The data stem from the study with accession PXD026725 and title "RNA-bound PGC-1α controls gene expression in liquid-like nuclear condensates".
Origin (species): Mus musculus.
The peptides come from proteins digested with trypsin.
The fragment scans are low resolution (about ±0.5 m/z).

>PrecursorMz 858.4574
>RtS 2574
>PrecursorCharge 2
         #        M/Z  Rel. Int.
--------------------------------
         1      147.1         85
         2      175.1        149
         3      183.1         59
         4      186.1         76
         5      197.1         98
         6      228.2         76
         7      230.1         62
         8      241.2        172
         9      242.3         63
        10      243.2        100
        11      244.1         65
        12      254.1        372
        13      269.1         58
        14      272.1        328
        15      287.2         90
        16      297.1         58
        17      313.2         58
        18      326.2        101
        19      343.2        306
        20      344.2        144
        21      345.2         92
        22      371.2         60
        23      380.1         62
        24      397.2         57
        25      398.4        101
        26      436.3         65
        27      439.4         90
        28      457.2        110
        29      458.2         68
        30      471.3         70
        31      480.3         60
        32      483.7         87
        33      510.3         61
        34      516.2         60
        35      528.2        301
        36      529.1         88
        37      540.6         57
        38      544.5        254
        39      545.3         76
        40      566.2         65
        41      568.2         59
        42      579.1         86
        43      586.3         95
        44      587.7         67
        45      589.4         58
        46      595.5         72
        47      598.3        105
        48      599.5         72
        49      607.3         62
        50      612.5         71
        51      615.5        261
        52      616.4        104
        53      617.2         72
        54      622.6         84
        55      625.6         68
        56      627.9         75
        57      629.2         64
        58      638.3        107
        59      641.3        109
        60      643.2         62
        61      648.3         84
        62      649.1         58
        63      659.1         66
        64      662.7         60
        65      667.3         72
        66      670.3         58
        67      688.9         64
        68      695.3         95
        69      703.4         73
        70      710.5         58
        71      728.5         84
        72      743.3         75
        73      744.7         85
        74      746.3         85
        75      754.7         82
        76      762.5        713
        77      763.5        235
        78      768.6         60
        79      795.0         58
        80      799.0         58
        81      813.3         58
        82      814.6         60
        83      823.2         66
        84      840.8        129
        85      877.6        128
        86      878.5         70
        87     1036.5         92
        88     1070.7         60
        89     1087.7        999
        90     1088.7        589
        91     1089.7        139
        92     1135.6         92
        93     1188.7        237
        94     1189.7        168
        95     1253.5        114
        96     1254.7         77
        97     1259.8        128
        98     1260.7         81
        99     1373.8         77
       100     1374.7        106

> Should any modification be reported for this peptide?
Yes, acetylation on the N-terminus.

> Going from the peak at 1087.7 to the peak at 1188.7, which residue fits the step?
Between the peaks lies a gap of 101.0, matching threonine (T), for which the residue mass is 101.0.

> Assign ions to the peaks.
- 175.1: y1 +R
- 615.5: y5
- 762.5: y6 +F
- 877.6: y7 +D
- 1087.7: y9 +PL
- 544.5: y9 2+
- 1188.7: y10 +T
- 1259.8: y11 +A
- 1373.8: y12 +N
- 272.1: b3 +[Acetyl]-ATG
- 343.2: b4 +A
- 457.2: b5 +N
- 528.2: b6 +A
- 1070.7: y9-NH3
- 197.1: b2-H2O
- 254.1: b3-H2O
- 439.4: b5-H2O
- 510.3: b6-H2O
- 529.1: b6 13C
- 616.4: y5 13C
- 763.5: y6 13C
- 878.5: y7 13C
- 1088.7: y9 13C
- 1189.7: y10 13C
- 1260.7: y11 13C

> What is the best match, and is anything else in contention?
[Acetyl]-ATGANATPLDFPSKKR, probability 0.99

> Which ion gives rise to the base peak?
Peak m/z 1087.7 -> y9: the last 9 residues (PLDFPSKKR), charge 1+.